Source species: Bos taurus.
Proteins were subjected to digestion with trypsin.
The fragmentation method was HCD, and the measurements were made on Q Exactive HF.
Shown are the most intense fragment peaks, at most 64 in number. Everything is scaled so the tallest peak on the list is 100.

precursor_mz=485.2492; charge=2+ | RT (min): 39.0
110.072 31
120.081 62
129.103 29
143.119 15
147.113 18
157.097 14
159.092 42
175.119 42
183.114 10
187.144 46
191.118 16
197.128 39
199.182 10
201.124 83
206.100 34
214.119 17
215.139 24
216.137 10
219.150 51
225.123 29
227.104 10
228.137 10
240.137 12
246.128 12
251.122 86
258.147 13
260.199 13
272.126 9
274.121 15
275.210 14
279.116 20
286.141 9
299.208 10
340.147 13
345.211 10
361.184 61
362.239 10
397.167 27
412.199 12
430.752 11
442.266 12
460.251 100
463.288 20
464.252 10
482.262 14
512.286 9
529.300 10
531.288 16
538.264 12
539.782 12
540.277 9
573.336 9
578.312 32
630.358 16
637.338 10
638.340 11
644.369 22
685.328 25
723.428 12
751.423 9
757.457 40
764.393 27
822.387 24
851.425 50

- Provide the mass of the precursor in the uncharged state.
  Mass (neutral) 968.484 Da, computed as (m/z − 1.00728) × 2.

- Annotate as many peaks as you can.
  y1 +R 175.119; y3 +GE 361.184; y4 +V 460.251; y5 +I 573.336; y6 +G 630.358; b2 +(pyro)-QL 225.123; b3 +D 340.147; a2 197.128; internal LDG 286.141

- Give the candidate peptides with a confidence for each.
  (pyro)-QLDGIVGER
Conf.: good